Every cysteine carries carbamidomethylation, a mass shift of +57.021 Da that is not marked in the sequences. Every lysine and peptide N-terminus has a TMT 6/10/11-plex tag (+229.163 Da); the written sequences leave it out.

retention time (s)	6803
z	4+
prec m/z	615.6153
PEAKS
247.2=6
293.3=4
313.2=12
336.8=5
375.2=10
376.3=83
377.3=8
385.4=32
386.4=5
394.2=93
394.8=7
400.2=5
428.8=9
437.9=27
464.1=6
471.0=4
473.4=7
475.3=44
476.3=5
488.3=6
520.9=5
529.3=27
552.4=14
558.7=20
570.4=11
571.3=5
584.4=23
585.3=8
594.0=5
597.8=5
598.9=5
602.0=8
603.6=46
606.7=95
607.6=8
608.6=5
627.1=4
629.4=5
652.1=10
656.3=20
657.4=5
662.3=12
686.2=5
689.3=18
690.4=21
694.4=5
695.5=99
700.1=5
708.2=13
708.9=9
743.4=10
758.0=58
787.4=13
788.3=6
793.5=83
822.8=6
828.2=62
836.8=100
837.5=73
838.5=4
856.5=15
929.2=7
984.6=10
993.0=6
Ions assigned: y1 376.3; y2 475.3; y4 690.4; y5 787.4; y5++ 394.2; y6++ 437.9; y7++ 473.4; b10++ 652.1; b11++ 708.2; b12++ 758.0; b13++ 793.5; b14++ 836.8; b16++ 929.2; y6-H2O 856.5; y9-H2O++ 570.4; b14-H2O++ 828.2; y1 isotope 377.3; y2 isotope 476.3; y5 isotope 788.3
Possible identities:
1. NLPIQAHLADIVASPSQVK (prob. 0.99)
Mods: only the fixed ones; Precursor mass error: +0.3 ppm; Matched intensity: 49%; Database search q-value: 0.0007; Protein match: ATP-dependent RNA helicase TDRD9 (PAPYR_10848, A0ABQ8U524); Measured neutral mass: 2458.432 Da

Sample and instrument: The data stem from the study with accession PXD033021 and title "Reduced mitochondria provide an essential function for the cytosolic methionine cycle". Organism of origin: Paratrimastix pyriformis. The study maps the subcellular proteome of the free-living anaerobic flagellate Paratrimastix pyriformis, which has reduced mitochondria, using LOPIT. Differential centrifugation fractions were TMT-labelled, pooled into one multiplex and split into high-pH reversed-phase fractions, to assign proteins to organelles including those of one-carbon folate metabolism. The sample: material: cells; tmt channels: differential centrifugation subcellular fractions (LOPIT). The enzyme used for digestion was trypsin. Fragmentation: CID; instrument: Orbitrap Fusion. Fragment masses are of low resolution, good to about 0.5 m/z.